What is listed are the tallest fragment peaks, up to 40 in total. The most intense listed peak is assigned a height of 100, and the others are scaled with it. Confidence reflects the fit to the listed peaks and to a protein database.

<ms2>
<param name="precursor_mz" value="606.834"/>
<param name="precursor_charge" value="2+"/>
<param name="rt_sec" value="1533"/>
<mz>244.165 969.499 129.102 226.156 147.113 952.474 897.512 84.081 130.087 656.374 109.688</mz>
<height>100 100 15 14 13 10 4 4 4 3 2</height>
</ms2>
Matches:
1. RVEITGPTDPK, probability 0.90
Modifications: none
Chemical formula: C52H89N15O18
Monoisotopic mass: 1211.6510 Da
Explained intensity: 98%
Precursor neutral mass: 1211.653 Da
Peak assignments:
Imm-K-NH3	84.081
y1-H2O	129.102
y1-NH3	130.087
y1	147.113
y2-H2O	226.156
y2	244.165
b6	656.374
b9-NH3	952.474
b9	969.499

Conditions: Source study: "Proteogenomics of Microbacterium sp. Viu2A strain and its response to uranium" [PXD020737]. Taxon: Microbacterium sp. Digestion enzyme: trypsin. Run on Q Exactive HF.